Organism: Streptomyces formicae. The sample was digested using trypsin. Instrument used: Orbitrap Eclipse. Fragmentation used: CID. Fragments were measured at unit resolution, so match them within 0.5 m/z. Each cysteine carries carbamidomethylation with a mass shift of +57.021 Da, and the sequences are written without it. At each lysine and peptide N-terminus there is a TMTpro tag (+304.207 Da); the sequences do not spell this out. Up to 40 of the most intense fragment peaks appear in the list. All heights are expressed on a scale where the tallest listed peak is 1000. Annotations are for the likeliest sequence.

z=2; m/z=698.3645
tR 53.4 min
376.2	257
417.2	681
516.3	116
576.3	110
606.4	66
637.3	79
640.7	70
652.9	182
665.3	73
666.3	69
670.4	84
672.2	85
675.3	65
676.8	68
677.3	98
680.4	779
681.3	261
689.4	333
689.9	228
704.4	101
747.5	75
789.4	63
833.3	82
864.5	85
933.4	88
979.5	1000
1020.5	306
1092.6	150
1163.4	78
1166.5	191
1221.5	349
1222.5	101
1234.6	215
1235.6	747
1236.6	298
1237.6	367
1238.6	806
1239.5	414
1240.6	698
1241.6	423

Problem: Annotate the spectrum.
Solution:
mz,ion
417.2,y3
933.4,y7
1020.5,y8
376.2,b1
576.3,b3
704.4,b4
864.5,b5
979.5,b6
1092.6,b7
1221.5,b8
675.3,y5-17
689.4,prec-18^2+
1222.5,b8 isotope

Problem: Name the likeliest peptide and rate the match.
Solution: ASLQCDLER
Reliability: 99%

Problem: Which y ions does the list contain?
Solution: y3, y7 and y8.

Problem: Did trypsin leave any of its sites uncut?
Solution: Missed sites: 0.